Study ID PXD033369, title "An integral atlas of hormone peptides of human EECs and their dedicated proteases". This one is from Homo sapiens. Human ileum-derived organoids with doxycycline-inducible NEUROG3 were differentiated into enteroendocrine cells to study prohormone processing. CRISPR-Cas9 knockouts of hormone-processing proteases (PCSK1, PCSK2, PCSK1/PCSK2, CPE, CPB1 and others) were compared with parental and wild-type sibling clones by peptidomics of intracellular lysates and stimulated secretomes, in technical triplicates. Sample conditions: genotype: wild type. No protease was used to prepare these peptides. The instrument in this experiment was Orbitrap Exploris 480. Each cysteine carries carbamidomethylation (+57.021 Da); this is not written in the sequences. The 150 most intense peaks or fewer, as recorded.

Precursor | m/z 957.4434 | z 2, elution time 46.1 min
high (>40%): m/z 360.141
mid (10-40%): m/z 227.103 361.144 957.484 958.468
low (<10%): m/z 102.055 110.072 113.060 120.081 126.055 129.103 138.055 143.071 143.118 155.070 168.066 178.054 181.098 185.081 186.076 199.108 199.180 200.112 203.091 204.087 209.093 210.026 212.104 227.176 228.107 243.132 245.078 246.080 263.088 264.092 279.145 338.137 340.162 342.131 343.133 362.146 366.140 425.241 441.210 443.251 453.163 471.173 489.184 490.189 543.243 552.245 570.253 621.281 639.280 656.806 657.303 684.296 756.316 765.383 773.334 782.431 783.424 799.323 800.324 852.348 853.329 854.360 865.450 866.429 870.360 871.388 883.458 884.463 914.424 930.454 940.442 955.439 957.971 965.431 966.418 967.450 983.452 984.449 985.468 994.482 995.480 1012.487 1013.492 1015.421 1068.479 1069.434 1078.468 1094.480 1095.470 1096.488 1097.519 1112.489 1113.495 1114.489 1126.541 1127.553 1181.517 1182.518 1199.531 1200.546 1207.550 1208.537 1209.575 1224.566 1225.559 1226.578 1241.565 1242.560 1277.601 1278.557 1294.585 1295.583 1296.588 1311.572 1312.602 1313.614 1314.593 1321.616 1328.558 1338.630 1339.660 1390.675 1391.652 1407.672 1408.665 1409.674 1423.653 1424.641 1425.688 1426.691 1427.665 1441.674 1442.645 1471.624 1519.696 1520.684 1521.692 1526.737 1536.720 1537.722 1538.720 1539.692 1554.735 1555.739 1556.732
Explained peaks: 102.055: imm E; 199.108: internal EP-CO; 199.180: a2; 200.112: internal EP-CO 13C; 209.093: internal EP-H2O; 212.104: internal PN; 227.103: internal EP; 227.176: b2; 228.107: internal EP 13C; 243.132: internal LE; 245.078: y2-H2O; 246.080: y2-H2O 13C; 263.088: y2; 264.092: y2 13C; 340.162: internal PNQ; 342.131: y3-H2O; 343.133: y3-H2O 13C; 360.141: y3; 361.144: y3 13C; 362.146: y3 13C2; 425.241: b4-H2O; 441.210: internal PNQT; 443.251: b4; 471.173: y4-H2O; 489.184: y4; 490.189: y4 13C; 570.253: internal PNQTE; 684.296: internal PNQTEN; 765.383: b7-NH3; 865.450: b8-H2O; 866.429: b8-NH3; 883.458: b8; 884.463: b8 13C; 994.482: b9-H2O; 995.480: b9-H2O 13C; 1126.541: b10; 1127.553: b10 13C; 1241.565: b11; 1242.560: b11 13C; 1294.585: b12-H2O; 1295.583: b12-NH3; 1296.588: b12-NH3 13C; 1312.602: b12; 1313.614: b12 13C; 1407.672: b13-H2O; 1408.665: b13-NH3; 1409.674: b13-NH3 13C; 1425.688: b13; 1426.691: b13 13C; 1471.624: y13; 1526.737: a14; 1536.720: b14-H2O; 1537.722: b14-H2O 13C; 1538.720: b14-H2O 13C2; 1554.735: b14; 1555.739: b14 13C; 1556.732: b14 13C2
Suggested sequence: LLSEPNQTENDALEPED (0.90)
PTMs: none
Formula: C79H124N20O35
Monoisotopic mass: 1912.8538 Da
Intensity explained: 66%
Observed mass: 1912.872 Da
Stretches of unproven order: S3-E4, P5-T8, E9-N10, E16-D17